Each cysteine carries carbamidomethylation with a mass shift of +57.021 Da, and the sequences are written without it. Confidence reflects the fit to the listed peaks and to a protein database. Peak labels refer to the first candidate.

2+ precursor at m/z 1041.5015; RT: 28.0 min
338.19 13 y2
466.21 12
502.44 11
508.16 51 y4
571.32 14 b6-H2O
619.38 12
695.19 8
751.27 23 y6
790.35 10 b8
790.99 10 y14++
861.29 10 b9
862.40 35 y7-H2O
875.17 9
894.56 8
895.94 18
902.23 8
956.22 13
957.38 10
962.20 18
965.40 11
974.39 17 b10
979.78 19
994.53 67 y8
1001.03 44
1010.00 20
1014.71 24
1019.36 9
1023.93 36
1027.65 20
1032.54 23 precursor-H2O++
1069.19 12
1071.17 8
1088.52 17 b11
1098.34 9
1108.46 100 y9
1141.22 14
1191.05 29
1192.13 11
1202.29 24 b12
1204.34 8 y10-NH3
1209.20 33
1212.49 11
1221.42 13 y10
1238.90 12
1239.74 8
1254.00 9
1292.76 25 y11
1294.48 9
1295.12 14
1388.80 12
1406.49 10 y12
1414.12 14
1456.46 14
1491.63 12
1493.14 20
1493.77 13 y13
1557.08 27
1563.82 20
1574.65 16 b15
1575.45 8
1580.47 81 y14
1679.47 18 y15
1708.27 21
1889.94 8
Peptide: STDVVSSNALNNT[Formyl]NEGLYR
Match confidence: 90%
Modified residues: formylation on T13
Theoretical neutral mass: 2080.9661 Da
Share of listed intensity explained: 48%
Backbone bonds with an ion: 12 of 18
Organism: Lactiplantibacillus plantarum
Neutral mass: 2080.988 Da
Order taken from the database: S1-V4, N14-E15, G16-L17, Y18-R19

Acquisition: The sample was prepared from Lactiplantibacillus plantarum WCFS1. Experimental condition: strain: WCFS1; material: culture supernatant proteins; medium: chemically defined medium; extract: TCA precipitation, SDS-PAGE gel slices; genotype: lgt deletion mutant; fraction: gel slice 1. Cleaved with trypsin. Instrument: LTQ Orbitrap (fragmentation by CID). Low-resolution MS/MS; allow 0.5 m/z on fragment masses.